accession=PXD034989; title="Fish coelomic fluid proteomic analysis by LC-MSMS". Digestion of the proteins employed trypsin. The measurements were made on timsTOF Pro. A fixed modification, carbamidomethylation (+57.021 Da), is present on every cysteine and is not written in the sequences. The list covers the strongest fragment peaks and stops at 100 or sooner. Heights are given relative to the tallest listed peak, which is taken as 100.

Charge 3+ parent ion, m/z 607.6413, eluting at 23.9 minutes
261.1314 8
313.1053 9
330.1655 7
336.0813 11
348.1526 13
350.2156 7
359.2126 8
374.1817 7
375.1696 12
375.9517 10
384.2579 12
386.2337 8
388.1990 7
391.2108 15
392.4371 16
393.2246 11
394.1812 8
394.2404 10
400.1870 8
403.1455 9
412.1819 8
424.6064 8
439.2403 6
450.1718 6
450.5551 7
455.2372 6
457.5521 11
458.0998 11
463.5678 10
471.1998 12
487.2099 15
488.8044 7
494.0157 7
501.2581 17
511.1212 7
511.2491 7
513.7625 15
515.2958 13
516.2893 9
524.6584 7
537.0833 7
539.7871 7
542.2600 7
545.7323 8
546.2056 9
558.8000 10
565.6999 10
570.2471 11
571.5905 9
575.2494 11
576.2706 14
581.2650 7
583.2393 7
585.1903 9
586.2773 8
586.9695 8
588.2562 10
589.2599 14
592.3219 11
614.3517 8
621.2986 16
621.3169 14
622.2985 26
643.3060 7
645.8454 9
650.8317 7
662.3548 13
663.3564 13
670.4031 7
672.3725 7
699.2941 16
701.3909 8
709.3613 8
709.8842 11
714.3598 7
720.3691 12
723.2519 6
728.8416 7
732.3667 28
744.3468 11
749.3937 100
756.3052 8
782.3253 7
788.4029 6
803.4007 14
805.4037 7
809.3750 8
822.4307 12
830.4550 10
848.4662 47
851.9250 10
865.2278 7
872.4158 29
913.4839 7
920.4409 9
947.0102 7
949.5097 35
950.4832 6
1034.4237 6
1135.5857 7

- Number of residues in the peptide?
  17 residues long.

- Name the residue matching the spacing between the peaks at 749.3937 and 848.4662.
  It works out to 99.0725, which fits valine (V) (residue mass 99.0684).

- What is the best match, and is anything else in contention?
  TGEDKGVGQTVSFRPDK
Match probability: 0.99

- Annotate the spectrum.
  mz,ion
515.2958,y4
662.3548,y5
749.3937,y6
848.4662,y7
949.5097,y8
645.8454,y12++
709.8842,y13++
403.1455,b4
588.2562,b6
744.3468,b8
872.4158,b9
732.3667,y6-NH3
830.4550,y7-H2O
558.8000,y10-H2O++
701.3909,y13-NH3++
851.9250,y16-NH3++
570.2471,b6-H2O
391.2108,int(SFR)